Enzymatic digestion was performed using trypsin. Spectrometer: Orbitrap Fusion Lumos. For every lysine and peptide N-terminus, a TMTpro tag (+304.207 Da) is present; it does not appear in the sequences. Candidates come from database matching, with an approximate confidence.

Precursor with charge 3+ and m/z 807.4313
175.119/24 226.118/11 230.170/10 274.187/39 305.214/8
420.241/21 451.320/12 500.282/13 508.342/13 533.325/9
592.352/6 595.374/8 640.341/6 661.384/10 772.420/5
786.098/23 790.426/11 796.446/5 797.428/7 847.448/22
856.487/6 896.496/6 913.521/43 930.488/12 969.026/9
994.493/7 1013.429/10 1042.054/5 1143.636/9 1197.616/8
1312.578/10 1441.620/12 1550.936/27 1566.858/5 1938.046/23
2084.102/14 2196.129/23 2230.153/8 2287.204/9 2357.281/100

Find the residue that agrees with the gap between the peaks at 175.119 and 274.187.
Difference 99.068, in line with valine (V) (residue mass 99.068).

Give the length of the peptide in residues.
The peptide is 19 residues long.

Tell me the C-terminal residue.
R, that is, arginine.

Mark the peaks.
[(175.12, "y1"), (274.19, "y2"), (500.28, "y4"), (913.52, "y8"), (420.24, "b1"), (533.33, "b2"), (661.38, "b3"), (790.43, "b4"), (847.45, "b5"), (796.45, "y7-H2O"), (797.43, "y7-NH3"), (896.50, "y8-NH3"), (1197.62, "y11-NH3"), (1566.86, "y15-CH4SO"), (772.42, "b4-H2O"), (930.49, "b6-CH4SO"), (786.10, "p-CH4SO³⁺"), (305.21, "tag ion")]

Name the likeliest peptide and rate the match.
DLQEGM(ox)LVVSDVGTRPEVR (99%)

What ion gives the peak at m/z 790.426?
The identity of the m/z 790.426 peak is b4: the first 4 residues (DLQE), charge 1+.

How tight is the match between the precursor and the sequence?
theoretical_mz=807.4307; error=+0.8 ppm.